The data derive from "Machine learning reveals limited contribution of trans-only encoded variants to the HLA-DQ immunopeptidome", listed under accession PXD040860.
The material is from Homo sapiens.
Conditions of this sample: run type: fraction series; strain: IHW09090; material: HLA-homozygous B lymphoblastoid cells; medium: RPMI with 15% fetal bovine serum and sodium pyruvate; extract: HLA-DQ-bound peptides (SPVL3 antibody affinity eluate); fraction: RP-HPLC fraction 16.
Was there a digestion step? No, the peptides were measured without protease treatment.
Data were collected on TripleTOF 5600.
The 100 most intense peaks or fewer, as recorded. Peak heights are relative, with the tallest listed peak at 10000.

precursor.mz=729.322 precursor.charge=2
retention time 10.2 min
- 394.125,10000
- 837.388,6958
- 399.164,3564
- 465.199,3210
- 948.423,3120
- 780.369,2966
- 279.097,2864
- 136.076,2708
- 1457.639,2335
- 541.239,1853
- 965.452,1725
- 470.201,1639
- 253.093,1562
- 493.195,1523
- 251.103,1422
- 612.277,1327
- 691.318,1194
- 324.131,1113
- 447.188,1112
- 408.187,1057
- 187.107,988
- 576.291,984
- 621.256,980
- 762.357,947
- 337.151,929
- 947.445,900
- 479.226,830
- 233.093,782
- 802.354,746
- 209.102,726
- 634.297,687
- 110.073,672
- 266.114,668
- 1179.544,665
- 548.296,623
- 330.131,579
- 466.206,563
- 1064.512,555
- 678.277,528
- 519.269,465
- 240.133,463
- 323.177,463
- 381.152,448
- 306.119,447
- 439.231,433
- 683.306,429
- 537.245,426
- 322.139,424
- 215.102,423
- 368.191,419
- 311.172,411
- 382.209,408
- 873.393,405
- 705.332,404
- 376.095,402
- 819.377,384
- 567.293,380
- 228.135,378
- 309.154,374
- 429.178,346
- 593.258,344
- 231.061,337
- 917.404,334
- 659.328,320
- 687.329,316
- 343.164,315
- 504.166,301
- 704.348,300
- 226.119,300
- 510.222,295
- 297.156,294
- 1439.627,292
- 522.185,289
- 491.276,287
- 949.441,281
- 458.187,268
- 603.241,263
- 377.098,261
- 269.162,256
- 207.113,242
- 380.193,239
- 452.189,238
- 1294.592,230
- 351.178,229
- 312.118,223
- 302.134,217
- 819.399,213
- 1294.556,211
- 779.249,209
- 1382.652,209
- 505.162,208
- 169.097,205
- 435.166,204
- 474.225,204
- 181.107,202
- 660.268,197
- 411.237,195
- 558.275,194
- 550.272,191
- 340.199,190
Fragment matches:
399.164,y4
470.201,y5 +A
541.239,y6 +A
612.277,y7 +A
683.306,y8 +A
780.369,y9 +P
837.388,y10 +G
965.452,y11 +Q
1064.512,y12 +V
1179.544,y13 +D
279.097,b2 +YD
394.125,b3 +D
493.195,b4 +V
621.256,b5 +Q
678.277,b6 +G
917.404,b9 +PAA
381.152,y4-H2O
452.189,y5-H2O
762.357,y9-H2O
819.377,y10-H2O
947.445,y11-H2O
948.423,y11-NH3
474.225,y11-H2O++
603.241,b5-H2O
660.268,b6-H2O
251.103,a2
465.199,a4
593.258,a5
1457.639,prec
169.097,int. PA
187.107,int. DV-CO
209.102,int. AH
215.102,int. DV
226.119,int. GPA
228.135,int. VQ
231.061,int. DD
240.133,int. PAA
253.093,int. HD
297.156,int. GPAA
311.172,int. PAAA
324.131,int. AHD
330.131,int. DDV
343.164,int. DVQ
351.178,int. AAAH
382.209,int. VQGP
458.187,int. DDVQ
519.269,int. PAAAAH
110.073,imm H
136.076,imm Y
466.206,a4 13C
Peptide: YDDVQGPAAAAHDAG - 99%
PTMs: none; Chemical formula: C61H88N18O24; Monoisotopic mass: 1456.6219 Da; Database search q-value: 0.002; From protein: Cochlin (COCH, O43405); Species: Homo sapiens; Residues whose order the peaks leave open: Y1-D2, H12-G15